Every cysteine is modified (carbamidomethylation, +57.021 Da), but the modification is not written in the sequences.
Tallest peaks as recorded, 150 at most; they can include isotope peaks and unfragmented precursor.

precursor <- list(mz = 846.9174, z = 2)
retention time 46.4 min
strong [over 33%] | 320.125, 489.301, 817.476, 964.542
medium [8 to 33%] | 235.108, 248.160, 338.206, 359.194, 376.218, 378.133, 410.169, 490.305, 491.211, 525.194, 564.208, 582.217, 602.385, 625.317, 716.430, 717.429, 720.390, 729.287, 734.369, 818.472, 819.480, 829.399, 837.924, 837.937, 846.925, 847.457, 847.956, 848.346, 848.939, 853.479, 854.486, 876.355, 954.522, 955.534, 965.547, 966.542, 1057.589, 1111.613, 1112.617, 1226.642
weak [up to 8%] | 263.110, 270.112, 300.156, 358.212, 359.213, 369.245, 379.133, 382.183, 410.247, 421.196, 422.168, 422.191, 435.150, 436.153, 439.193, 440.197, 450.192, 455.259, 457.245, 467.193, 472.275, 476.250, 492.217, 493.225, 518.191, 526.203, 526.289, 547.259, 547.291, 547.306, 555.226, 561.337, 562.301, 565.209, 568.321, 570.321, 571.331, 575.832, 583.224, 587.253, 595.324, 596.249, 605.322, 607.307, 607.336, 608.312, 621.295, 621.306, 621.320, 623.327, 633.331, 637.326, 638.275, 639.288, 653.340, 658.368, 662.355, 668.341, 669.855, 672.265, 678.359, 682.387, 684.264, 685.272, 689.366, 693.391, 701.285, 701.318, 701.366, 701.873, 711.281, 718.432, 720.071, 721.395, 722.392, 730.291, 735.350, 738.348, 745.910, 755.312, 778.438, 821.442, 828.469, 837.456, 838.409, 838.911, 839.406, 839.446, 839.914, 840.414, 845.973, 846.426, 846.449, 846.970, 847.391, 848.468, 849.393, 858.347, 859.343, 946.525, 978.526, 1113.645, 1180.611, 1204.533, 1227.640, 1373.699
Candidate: GFDFDFFTNILQTK - confident, 99%
Modified residues: none | Chemical formula: C81H113N17O23 | Monoisotopic mass: 1691.8195 Da | Backbone bonds with an ion: 10 of 13 | Order not shown by the fragments: G1-D3, T13-K14
What each peak is: 248.160 y2, 320.125 b3, 358.212 y3-H2O, 359.194 y3-NH3, 376.218 y3, 410.169 int(FDF), 467.193 b4, 472.275 y4-NH3, 476.250 int(FTNI), 489.301 y4, 490.305 y4 M+1, 525.194 int(FDFD), 526.203 int(FDFD) M+1, 547.306 y9-H2O 2+, 564.208 b5-H2O, 565.209 b5-H2O M+1, 582.217 b5, 583.224 b5 M+1, 602.385 y5, 678.359 y11-H2O 2+, 711.281 b6-H2O, 716.430 y6, 717.429 y6 M+1, 718.432 y6 M+2, 729.287 b6, 730.291 b6 M+1, 817.476 y7, 818.472 y7 M+1, 819.480 y7 M+2, 838.409 p-NH3 2+, 838.911 p-NH3 2+ M+1, 839.406 p-NH3 2+ M+2, 839.914 p-NH3 2+ M+3, 858.347 b7-H2O, 859.343 b7-H2O M+1, 876.355 b7, 946.525 y8-H2O, 964.542 y8, 965.547 y8 M+1, 966.542 y8 M+2, 1111.613 y9, 1112.617 y9 M+1, 1204.533 b10, 1226.642 y10, 1227.640 y10 M+1, 1373.699 y11

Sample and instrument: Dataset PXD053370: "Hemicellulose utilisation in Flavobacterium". The origin of the sample is Flavobacterium sp. F52. Sample details: strain: DSM2064 (UW101); material: whole cells; medium: minimal A medium with glucose. The protease used was trypsin. Spectrometer: Orbitrap Fusion.